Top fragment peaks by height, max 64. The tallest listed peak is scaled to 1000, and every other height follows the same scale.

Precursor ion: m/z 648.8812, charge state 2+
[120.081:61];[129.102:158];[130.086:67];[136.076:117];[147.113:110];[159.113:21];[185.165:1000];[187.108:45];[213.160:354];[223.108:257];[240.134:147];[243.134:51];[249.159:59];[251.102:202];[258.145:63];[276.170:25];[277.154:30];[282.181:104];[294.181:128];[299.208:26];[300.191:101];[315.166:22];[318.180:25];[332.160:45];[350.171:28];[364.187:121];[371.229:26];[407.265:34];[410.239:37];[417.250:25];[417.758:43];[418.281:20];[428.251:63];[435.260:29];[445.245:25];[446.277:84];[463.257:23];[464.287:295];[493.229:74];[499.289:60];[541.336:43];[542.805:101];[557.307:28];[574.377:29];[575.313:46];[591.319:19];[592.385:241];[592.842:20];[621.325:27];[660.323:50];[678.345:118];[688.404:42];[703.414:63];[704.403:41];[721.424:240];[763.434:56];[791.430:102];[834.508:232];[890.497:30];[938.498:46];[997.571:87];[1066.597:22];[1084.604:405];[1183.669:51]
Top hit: IVSYIEKGLFK
Confidence: 99%
Other contenders: nothing close
Elemental formula: C63H101N13O16 | Monoisotopic mass: 1295.7489 Da | Order taken from the database: none
Annotated peaks:
147.11 y1+
294.18 y2+
407.27 y3+
464.29 y4+
592.39 y5+
721.42 y6+
834.51 y7+
417.76 y7++
997.57 y8+
499.29 y8++
1084.60 y9+
542.81 y9++
1183.67 y10+
213.16 b2+
300.19 b3+
463.26 b4+
890.50 b8+
129.10 y1-H2O+
130.09 y1-NH3+
276.17 y2-H2O+
277.15 y2-NH3+
446.28 y4-H2O+
703.41 y6-H2O+
704.40 y6-NH3+
1066.60 y9-H2O+
282.18 b3-H2O+
445.25 b4-H2O+
185.17 a2+
435.26 a4+
159.11 int. VS-CO
187.11 int. VS
223.11 int. SY-CO
240.13 int. EK-H2O
243.13 int. IE
251.10 int. SY
258.15 int. EK
299.21 int. KGL
315.17 int. EKG
318.18 int. GLF
332.16 int. VSY-H2O
350.17 int. VSY
364.19 int. SYI
371.23 int. IEK
428.25 int. IEKG
493.23 int. SYIE
120.08 Imm-F
136.08 Imm-Y

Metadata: Experimental condition: run type: standard. Fragmentation | HCD. Origin: chemical peptide synthesis.